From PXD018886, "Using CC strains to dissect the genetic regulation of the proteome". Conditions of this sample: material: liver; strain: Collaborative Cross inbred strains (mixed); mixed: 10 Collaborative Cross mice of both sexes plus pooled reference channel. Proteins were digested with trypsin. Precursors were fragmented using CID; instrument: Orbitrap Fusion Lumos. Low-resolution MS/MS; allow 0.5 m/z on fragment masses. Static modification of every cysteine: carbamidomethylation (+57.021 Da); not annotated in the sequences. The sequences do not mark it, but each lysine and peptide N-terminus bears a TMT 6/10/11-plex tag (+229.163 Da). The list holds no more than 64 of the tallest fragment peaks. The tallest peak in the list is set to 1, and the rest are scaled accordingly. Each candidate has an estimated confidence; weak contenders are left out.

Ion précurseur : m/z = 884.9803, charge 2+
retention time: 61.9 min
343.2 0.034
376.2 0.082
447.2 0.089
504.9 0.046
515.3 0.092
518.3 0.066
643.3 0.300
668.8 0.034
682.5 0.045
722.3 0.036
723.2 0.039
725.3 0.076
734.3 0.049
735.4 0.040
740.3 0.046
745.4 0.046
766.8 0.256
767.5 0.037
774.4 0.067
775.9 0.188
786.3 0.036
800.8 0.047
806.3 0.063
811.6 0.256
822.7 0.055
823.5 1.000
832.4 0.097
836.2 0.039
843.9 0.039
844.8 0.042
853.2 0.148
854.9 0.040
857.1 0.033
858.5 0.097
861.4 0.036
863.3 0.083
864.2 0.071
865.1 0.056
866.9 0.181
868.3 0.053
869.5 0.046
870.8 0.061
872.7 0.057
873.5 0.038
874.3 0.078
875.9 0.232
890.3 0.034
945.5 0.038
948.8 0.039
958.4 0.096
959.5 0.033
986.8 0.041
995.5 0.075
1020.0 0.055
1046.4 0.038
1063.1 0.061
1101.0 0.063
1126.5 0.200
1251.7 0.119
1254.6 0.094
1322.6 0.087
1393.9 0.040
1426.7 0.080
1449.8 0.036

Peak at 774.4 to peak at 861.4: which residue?
The spacing of 87.0 matches serine (S), whose residue mass is 87.0.

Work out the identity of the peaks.
774.4 y7, 861.4 y8 +S, 958.4 y9 +P, 1126.5 y11 +PA, 1254.6 y12 +Q, 1426.7 y14 +TA, 343.2 b1 +L, 515.3 b3 +TA, 643.3 b4 +Q, 740.3 b5 +P, 811.6 b6 +A, 995.5 b8 +PS, 1449.8 b12, 875.9 precursor-H2O++, 959.5 y9 M+1

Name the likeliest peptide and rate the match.
LTAQPAPSPEDLTLS, probability 99%

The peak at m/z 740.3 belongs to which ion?
The signal at m/z 740.3 corresponds to b5, namely the first 5 residues (LTAQP), charge 1+.